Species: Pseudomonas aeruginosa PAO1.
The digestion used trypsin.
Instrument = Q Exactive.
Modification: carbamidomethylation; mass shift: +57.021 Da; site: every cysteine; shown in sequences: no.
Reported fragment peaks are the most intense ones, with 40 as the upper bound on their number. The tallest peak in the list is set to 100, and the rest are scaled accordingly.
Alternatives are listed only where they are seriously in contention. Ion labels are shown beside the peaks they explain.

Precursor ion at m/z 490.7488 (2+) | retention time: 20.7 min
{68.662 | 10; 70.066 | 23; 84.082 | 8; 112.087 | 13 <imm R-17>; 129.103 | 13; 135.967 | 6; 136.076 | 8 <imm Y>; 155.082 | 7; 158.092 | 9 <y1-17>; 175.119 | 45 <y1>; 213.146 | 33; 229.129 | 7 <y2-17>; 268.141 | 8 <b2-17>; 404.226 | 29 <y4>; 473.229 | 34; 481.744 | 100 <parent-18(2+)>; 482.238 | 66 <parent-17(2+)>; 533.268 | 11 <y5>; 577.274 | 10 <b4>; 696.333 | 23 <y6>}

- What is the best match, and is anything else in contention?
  {"QRYEASAR": "99%"}

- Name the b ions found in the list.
  b4.

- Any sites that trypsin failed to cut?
  Missed cleavage count: 1; located after R2.

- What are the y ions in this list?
  y1, y4, y5 and y6.